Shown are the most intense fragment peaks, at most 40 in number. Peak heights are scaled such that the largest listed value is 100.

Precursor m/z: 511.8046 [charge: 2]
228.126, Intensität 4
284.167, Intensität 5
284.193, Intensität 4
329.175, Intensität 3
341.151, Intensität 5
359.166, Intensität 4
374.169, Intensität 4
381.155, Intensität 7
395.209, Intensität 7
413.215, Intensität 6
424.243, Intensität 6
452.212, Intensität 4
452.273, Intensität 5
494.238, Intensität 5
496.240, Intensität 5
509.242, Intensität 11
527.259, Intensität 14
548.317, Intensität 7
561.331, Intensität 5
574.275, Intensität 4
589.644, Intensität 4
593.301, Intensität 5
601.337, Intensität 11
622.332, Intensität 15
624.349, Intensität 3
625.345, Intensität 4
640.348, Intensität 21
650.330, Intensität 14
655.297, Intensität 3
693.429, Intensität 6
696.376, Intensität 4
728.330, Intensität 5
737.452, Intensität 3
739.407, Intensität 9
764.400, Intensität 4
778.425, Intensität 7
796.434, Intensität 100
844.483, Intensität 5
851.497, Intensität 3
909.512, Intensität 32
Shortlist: {"IIGVINEHK": 0.99}
Modified residues: none | Calculated monoisotopic mass: 1021.5920 Da | Taxon: Homo sapiens | Neutral mass: 1021.595 Da
Assigned peaks: 284.167 = y2, 284.193 = b3, 395.209 = y3-H2O, 413.215 = y3, 494.238 = internal INEH, 509.242 = y4-H2O, 527.259 = y4, 622.332 = y5-H2O, 640.348 = y5, 739.407 = y6, 778.425 = y7-H2O, 796.434 = y7, 909.512 = y8

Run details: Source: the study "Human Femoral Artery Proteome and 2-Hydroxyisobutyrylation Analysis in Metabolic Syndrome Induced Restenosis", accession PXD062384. This one is from Homo sapiens. enzyme=trypsin. The instrument was timsTOF Pro. Note that fragments of known charge are reported as if singly charged.